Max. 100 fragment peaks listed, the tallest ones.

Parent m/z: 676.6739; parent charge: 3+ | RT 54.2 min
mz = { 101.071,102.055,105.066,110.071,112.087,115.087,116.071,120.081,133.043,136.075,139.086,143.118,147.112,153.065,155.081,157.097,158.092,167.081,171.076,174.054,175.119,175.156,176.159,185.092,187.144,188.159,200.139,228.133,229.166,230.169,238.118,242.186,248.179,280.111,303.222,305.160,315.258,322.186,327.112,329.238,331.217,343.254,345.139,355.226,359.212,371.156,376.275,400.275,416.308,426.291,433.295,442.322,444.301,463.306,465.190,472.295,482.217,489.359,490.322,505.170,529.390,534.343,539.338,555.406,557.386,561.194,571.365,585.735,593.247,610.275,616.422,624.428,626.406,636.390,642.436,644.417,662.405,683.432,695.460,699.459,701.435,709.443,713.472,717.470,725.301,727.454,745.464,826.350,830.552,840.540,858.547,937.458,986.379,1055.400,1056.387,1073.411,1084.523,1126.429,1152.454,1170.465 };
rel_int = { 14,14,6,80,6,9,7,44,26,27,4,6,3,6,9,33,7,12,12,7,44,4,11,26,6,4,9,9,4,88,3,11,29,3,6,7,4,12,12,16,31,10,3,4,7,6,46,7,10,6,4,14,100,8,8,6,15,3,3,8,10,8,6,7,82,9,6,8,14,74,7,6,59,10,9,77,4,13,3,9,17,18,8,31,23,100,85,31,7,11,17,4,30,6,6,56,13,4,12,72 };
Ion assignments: 444.30 is b2 | 727.45 is b5-H2O | 230.17 is whole tag | 745.46 is b5 | 557.39 is b3 | 644.42 is b4 | 610.28 is y4 | 1170.47 is y9 | 626.41 is b4-H2O | 1073.41 is y8 | 120.08 is Imm-F | 175.12 is y1 | 157.10 is PS-CO internal | 331.22 is b1 | 717.47 is a5 | 826.35 is y6 | 986.38 is y7 | 185.09 is PS internal | 133.04 is Imm-C(cam) | 725.30 is y5 | 858.55 is b6 | 482.22 is y3 | 101.07 is Imm-Q | 593.25 is y4-NH3 | 1152.45 is y9-H2O | 167.08 is PS-H2O internal | 322.19 is y2 | 840.54 is b6-H2O | 416.31 is a2 | 529.39 is a3 | 561.19 is PSC(+57.02)TD internal | 465.19 is y3-NH3 | 585.74 is y9²⁺ | 505.17 is C(+57.02)TDQ internal | 830.55 is a6 | 158.09 is y1-NH3 | 305.16 is y2-NH3 | 616.42 is a4 | 426.29 is b2-H2O | 303.22 is a1 | 1056.39 is y8-NH3 | 1055.40 is y8-H2O | 112.09 is Imm-R-NH3 | 345.14 is TDQ internal
ID: (+229.16)-TLLSTLPSC(+57.02)TDQC(+57.02)FR, 0.99
Modified residues: a TMT 6/10/11-plex tag on the N-terminus, carbamidomethylation on C9 and carbamidomethylation on C13
Share of listed intensity explained: 70%
Bond coverage: 14 of 14
Species: Homo sapiens
Neutral mass: 2027.000 Da

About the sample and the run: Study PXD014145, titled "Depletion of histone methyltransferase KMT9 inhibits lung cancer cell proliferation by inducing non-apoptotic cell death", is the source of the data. Organism: Homo sapiens. Conditions of this sample: strain: A549; material: cells; time: 3 days after transfection; medium: DMEM with 10% fetal calf serum; mixed conditions: siControl and siKMT9alpha knock-down, 4 replicates each. The sample was digested using trypsin. Instrument used: Q Exactive. Fragmentation used: HCD.